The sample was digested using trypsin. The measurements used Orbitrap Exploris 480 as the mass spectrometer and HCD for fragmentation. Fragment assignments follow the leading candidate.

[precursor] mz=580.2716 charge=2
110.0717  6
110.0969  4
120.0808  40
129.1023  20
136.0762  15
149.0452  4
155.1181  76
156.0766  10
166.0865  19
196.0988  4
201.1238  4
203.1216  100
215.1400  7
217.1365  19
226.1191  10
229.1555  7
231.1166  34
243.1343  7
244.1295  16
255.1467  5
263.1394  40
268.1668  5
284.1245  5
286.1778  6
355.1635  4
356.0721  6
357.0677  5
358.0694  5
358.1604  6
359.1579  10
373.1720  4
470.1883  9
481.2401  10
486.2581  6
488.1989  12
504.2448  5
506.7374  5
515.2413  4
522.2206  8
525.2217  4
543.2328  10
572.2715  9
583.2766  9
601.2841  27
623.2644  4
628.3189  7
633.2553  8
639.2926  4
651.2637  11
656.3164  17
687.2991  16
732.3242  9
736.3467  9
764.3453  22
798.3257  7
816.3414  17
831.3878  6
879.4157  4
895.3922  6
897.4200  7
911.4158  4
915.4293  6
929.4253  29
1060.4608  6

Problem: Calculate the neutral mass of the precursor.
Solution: 1158.529 Da, calculated as (m/z − 1.00728) × 2.

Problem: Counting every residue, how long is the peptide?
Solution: 9 residues long.

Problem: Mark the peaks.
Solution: y1 +F at 166.0865; y4 +KDY at 572.2715; y5 +D at 687.2991; y6 +E at 816.3414; y7 +L at 929.4253; y8 +M at 1060.4608; b2 +VM at 231.1166; b7 at 831.3878; y6-H2O at 798.3257; y7-H2O at 911.4158; y8-NH3++ at 522.2206; a2 at 203.1216; internal EDK-H2O at 355.1635; internal LED at 358.1604; internal DKD at 359.1579; internal EDK at 373.1720; internal LEDK at 486.2581; internal EDKD at 488.1989; imm(F) at 120.0808; imm(Y) at 136.0762

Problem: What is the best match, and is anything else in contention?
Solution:
1) VMLEDKDYF | 99%

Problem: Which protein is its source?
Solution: 10 kDa heat shock protein, mitochondrial (hspe1, Q6IQI7), residues 79 to 87.

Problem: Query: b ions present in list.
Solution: b2 and b7.